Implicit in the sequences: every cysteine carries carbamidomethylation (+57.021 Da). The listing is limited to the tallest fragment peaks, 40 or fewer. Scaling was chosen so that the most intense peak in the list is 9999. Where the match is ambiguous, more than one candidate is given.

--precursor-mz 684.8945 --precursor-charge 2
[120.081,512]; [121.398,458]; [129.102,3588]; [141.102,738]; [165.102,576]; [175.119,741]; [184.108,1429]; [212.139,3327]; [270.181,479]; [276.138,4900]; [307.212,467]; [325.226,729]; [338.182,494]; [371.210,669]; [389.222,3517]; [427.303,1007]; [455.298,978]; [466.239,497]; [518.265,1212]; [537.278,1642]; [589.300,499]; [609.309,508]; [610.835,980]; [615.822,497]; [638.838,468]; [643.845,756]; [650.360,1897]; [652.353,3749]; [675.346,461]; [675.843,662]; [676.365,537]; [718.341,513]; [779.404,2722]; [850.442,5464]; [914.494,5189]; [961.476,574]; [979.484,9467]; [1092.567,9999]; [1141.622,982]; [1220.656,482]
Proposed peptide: KVNIPSTPSNALK
Estimated confidence: 60%
Next best: nothing close
Precursor neutral mass: 1367.774 Da
Fragment matches:
129.102 → y1-H2O
427.303 → a4
455.298 → b4
914.494 → y9
1092.567 → b11-NH3
1141.622 → y11
Probably mixed in: M[+15.9949]KLEAEIAQYR/2 at m/z 684.35, with y1 175.119, b2 276.138, y2 338.182, b3 389.222, y3 466.239, b4 518.265, y4 537.278, b5 589.300, y5 650.360, b6 718.341, y6 779.404, y7 850.442, y8 979.484, y10 1220.656

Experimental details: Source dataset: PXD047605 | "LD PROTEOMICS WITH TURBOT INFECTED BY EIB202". Sample origin: Scophthalmus maximus. Protease for the digest: trypsin. Measured on Q Exactive HF (HCD).